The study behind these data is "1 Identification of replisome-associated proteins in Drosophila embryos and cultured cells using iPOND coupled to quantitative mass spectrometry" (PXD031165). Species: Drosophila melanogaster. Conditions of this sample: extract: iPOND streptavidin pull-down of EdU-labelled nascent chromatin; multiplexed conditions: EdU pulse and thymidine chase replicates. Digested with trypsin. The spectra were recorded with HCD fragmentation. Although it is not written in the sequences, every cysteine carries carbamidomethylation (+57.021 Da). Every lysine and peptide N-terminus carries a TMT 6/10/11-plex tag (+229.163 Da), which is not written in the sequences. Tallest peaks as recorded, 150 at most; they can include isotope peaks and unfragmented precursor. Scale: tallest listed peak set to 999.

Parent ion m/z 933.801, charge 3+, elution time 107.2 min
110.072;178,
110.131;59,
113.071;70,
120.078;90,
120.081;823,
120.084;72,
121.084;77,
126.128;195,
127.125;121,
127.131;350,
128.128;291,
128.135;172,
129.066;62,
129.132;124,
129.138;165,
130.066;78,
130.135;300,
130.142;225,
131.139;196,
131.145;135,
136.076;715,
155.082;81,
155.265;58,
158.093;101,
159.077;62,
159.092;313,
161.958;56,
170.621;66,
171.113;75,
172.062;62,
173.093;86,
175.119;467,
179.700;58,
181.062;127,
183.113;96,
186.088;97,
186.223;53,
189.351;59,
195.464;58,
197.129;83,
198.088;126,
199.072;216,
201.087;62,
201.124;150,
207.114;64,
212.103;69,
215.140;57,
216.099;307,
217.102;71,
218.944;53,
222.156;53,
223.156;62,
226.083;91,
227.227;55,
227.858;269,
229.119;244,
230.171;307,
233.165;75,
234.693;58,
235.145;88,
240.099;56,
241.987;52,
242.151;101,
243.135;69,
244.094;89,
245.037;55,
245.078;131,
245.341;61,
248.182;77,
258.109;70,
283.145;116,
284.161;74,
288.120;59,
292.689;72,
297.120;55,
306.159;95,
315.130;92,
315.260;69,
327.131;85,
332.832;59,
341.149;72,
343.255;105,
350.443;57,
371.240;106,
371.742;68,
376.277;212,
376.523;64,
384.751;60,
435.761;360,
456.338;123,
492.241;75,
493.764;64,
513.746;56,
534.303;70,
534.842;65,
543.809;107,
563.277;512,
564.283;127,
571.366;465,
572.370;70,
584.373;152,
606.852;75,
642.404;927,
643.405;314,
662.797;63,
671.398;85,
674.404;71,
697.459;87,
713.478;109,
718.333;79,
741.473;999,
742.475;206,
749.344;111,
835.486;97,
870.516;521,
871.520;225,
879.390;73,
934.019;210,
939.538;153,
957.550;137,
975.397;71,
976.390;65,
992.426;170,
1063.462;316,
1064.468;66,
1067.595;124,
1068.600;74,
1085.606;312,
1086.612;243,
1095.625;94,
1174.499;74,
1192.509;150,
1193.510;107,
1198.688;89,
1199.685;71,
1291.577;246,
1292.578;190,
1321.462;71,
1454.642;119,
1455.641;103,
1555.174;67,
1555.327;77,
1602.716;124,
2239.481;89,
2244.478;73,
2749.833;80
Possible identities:
1) LLDAVESQLFYVEANEADAWMR	0.99
PTMs: only the fixed ones | Molecular formula: C123[13C]4H192N29[15N]O39S | Cleavages seen: 19 of 21 | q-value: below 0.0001 | Organism: Drosophila melanogaster | Measured neutral mass: 2798.381 Da | Stretches of unproven order: N15-E16, A17-D18
Peak annotations:
ion	m/z
y1	175.119
y2	306.159
y3	492.241
y4	563.277
y6	749.344
y8	992.426
y9	1063.462
y10	1192.509
y11	1291.577
y12	1454.642
b1	343.255
b2	456.338
b3	571.366
b4	642.404
b5	741.473
b6	870.516
b7	957.550
b8	1085.606
b9	1198.688
y1-17	158.093
y8-17	975.397
y10-18	1174.499
b7-18	939.538
b8-18	1067.595
a1	315.260
a5	713.478
int. AV	171.113
int. EA-28	173.093
int. AN	186.088
int. SQ-18	198.088
int. EA	201.087
int. LD-28	201.124
int. SQ	216.099
int. NE-18	226.083
int. LD	229.119
int. QL	242.151
int. NE	244.094
int. ADA	258.109
int. EAN-18	297.120
int. EAN	315.130
immonium F	120.081
immonium Y	136.076
immonium W	159.092
whole tag	230.171
reporter	126.128
reporter	127.125
reporter	127.131
reporter	128.128
reporter	128.135
reporter	129.132
reporter	129.138
reporter	130.135
reporter	130.142
reporter	131.139
reporter	131.145
immonium F+i	121.084
int. SQ+i	217.102
y4+i	564.283
b3+i	572.370
b4+i	643.405
b5+i	742.475
b6+i	871.520
y9+i	1064.468
b8-18+i	1068.600
b8+i	1086.612
y10+i	1193.510
b9+i	1199.685
y11+i	1292.578
y12+i	1455.641